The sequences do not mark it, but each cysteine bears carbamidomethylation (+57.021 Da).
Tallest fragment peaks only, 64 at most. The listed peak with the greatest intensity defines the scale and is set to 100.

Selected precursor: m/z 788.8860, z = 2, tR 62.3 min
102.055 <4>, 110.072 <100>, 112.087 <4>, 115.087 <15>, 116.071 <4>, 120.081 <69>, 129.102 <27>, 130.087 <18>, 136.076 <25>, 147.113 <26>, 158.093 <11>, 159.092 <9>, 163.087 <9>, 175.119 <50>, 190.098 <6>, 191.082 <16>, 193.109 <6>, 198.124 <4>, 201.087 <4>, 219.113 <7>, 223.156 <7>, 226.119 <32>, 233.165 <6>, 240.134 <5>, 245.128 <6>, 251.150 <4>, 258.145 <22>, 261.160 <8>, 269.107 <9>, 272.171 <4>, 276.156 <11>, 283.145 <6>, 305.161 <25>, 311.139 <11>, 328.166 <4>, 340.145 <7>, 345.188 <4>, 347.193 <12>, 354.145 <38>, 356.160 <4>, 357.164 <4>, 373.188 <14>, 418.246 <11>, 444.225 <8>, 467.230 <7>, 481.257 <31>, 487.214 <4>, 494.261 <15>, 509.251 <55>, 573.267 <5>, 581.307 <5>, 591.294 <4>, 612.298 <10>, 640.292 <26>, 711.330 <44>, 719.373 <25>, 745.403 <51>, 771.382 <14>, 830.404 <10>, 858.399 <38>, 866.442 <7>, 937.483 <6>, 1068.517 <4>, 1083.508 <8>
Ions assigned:
147.113	y1
276.156	y2
347.193	y3
494.261	y4
719.373	y6
866.442	y7
937.483	y8
1068.517	y9
509.251	b4
640.292	b5
711.330	b6
858.399	b7
1083.508	b9
129.102	y1-H2O
130.087	y1-NH3
258.145	y2-H2O
481.257	a4
612.298	a5
830.404	a7
198.124	internal-PQ-CO
201.087	internal-AE
219.113	internal-AF
223.156	internal-LH-CO
226.119	internal-PQ
233.165	internal-FL-CO
245.128	internal-FP
251.150	internal-LH
261.160	internal-FL
269.107	internal-HM
340.145	internal-HMA
373.188	internal-FPQ
444.225	internal-AFPQ
487.214	internal-HMAF
573.267	internal-PQFAE
102.055	imm. E
110.072	imm. H
120.081	imm. F
Top candidate: (-17.03)-QFLHMAFPQFAEK (confident, 99%)
Mods: cyclisation to pyroglutamate on the N-terminus
Formula: C76H105N17O18S
Precursor error: +1.9 ppm
Matched intensity: 66%
Cleavages seen: 8 of 12
From protein: Ubiquitin carboxyl-terminal hydrolase 14 (USP14, P54578)
Species: Homo sapiens

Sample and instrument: The analysed material came from Homo sapiens. Sample conditions: clinical group: histologically normal; time: adult; material: monocytes; extract: basic reversed-phase peptide fractionation; method: basic reversed-phase fractionation, LTQ Orbitrap Velos; fraction: 03. Method used for fragmentation: HCD.